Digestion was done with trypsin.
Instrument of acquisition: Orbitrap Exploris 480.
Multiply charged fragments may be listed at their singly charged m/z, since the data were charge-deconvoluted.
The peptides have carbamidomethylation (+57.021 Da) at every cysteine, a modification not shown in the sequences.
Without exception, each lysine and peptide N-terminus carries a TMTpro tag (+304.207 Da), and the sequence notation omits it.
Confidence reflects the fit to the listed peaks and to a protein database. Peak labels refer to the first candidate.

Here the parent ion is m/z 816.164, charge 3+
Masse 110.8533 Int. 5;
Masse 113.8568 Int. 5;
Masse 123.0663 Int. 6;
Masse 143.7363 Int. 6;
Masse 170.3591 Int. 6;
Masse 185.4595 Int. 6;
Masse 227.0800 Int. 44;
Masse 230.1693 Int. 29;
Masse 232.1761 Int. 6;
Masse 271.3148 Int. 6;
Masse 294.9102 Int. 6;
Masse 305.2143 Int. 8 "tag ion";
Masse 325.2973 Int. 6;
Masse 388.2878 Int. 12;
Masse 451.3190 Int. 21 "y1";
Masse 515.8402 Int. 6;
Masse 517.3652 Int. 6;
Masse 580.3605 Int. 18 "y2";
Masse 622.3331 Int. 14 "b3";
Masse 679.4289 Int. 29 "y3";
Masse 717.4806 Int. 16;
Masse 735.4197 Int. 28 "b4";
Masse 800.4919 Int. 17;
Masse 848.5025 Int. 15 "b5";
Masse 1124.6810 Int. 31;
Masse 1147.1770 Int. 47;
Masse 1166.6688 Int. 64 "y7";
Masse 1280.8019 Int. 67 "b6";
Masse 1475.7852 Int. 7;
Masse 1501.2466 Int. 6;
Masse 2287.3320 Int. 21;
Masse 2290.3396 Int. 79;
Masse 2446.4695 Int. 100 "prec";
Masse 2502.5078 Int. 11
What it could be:
1. TSEIIKPQYVVEK [0.99]
Calculated monoisotopic mass: 2445.4664 Da
Cleavages seen: 7 of 12
Neutral mass: 2445.470 Da